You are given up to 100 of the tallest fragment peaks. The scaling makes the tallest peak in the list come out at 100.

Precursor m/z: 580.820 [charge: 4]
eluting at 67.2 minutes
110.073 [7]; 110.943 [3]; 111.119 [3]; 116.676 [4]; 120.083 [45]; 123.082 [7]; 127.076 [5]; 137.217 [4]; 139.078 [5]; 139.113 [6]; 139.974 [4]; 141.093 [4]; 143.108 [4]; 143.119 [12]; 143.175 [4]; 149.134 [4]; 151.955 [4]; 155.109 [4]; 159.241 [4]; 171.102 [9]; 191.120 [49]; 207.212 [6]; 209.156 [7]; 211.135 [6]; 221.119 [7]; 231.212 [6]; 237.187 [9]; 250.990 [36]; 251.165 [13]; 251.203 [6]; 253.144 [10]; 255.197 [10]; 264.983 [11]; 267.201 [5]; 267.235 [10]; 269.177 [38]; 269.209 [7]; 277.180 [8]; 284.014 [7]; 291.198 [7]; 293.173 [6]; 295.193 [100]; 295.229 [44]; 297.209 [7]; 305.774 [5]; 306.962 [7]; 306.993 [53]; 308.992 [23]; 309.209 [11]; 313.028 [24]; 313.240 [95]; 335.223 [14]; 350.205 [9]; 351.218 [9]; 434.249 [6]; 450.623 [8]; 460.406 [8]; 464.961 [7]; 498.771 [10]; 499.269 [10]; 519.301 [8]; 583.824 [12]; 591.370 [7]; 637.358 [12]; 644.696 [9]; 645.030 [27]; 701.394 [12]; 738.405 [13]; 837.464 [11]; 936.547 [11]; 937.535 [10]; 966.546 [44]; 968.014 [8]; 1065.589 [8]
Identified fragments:
  110.073 imm H
  120.083 imm F
  191.120 a2
  637.358 y4
  644.696 y15^3
  701.394 y17^3
  738.405 y5
  837.464 y6
  936.547 y7
  966.546 y15^2
  1065.589 y8
Top hit: AFGIPIRVYTHEVVTLWYR, 90%
Theoretical neutral mass: 2319.2528 Da | Matched intensity: 21% | Bond coverage: 7 of 18 | From protein: Cyclin-dependent kinase 1 (CDK1, P06493) | Protein positions: 152-170 | Organism: Homo sapiens | Observed mass: 2319.251 Da

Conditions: Organism of origin: Homo sapiens. Peptides were produced with trypsin as the protease. Peptides were fragmented with HCD.